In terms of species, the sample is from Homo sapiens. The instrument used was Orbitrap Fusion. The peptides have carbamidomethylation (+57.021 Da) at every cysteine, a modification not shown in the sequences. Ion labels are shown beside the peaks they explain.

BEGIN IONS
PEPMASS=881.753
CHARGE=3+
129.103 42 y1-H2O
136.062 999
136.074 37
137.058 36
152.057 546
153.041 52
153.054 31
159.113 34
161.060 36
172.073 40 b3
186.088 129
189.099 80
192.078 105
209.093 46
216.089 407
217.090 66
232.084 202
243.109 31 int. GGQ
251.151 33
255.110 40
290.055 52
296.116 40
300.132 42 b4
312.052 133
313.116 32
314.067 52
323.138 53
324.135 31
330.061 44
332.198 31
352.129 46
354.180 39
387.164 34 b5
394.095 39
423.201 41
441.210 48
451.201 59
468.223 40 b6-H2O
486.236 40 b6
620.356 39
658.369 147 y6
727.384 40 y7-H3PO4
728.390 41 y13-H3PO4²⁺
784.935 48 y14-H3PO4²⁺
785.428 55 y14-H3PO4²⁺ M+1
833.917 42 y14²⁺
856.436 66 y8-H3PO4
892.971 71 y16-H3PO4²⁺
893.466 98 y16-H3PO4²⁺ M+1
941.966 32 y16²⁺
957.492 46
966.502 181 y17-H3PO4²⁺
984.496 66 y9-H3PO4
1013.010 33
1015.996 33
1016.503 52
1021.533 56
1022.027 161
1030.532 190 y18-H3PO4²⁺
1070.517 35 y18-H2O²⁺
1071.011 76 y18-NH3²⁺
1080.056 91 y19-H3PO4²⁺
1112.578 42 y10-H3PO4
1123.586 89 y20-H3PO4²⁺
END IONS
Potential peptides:
1) GGGQSVQFTDIETLKQES[Phospho]PNGSRK (98%)
PTMs: phosphorylation on S18
Formula: C107H176N33O43P
Monoisotopic mass: 2642.2337 Da
Cleavages seen: 7 of 23
Stretches of unproven order: Q7-F8, T9-D10, I11-S18, P19-K24